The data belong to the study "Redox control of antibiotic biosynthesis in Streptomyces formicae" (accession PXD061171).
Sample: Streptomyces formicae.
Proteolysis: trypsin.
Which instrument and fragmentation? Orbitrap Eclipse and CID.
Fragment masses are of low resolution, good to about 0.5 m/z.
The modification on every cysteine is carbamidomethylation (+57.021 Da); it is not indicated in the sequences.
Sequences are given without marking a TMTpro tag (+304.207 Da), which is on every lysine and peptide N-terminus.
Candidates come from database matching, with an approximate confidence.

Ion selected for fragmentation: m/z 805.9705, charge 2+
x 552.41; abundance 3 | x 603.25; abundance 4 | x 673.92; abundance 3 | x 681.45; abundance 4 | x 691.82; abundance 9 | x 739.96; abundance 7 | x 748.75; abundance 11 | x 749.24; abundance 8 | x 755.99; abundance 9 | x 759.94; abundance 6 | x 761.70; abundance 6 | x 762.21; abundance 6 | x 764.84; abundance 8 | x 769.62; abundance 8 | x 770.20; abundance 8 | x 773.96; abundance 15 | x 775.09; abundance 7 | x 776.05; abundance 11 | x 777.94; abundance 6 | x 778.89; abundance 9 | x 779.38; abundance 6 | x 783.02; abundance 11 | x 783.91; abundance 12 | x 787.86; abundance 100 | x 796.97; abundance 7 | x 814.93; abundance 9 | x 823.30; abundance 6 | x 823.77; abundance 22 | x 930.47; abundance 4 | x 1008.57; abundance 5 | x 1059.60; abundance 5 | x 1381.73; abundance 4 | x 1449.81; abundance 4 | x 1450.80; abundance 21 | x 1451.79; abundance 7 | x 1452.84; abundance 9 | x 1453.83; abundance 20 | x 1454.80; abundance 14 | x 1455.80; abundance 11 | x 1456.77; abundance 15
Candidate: AARPTEETK (0.90)
Calculated monoisotopic mass: 1609.9285 Da | Precursor error: -1.3 ppm | Share of listed intensity explained: 7% | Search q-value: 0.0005
Interpreted peaks: 552.41 is y2 +TK | 681.45 is y3 +E | 1008.57 is y6 +PTE | 603.25 is b3 +AAR | 930.47 is b6 +PTE | 1059.60 is b7 +E | 796.97 is prec-H2O++